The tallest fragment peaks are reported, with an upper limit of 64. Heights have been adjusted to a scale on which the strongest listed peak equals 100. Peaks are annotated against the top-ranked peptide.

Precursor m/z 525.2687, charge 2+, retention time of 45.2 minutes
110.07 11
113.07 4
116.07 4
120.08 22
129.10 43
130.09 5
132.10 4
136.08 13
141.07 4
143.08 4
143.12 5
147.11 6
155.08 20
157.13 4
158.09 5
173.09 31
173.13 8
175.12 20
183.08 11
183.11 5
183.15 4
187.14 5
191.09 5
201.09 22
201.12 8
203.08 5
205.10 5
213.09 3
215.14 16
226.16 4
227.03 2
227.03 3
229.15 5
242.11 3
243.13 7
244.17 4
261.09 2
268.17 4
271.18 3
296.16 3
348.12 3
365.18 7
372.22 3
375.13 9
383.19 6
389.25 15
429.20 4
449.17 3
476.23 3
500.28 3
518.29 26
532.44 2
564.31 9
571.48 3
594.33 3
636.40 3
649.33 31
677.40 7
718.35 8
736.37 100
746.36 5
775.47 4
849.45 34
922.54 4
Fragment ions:
158.09 → y1-NH3
173.09 → a2
173.13 → internal-LS-CO
175.12 → y1
183.08 → b2-H2O
183.11 → internal-LS-H2O
187.14 → internal-TL-CO
201.09 → b2
201.12 → internal-LS
215.14 → internal-TL
261.09 → internal-ME
271.18 → y2-NH3
296.16 → b3-H2O
348.12 → internal-SME
372.22 → y3-NH3
383.19 → b4-H2O
389.25 → y3
449.17 → internal-SMET
500.28 → y4-H2O
518.29 → y4
649.33 → y5
718.35 → y6-H2O
736.37 → y6
849.45 → y7
Top candidate: EALSMETLR, very high, 99%
PTMs: none
Molecular formula: C43H76N12O16S
Calculated monoisotopic mass: 1048.5223 Da
Explained intensity: 58%
Order not shown by the fragments: E1-A2, T7-L8

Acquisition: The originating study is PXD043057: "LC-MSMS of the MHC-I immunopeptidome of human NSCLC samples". Sample: Homo sapiens. Frozen tumor tissue homogenized in CHAPS lysis buffer; MHC I complexes immunoprecipitated with W6/32 antibody beads, acid-eluted, peptides desalted on C18 stage tips; label-free nanoLC-MS/MS (C18, positive mode) on Q Exactive HF or Orbitrap Exploris 480. Recorded for this sample: material: lung tumor tissue; clinical group: non-small cell lung carcinoma; extract: MHC class I immunoprecipitation (W6/32), eluted peptides. Enzyme: none (no digestion step).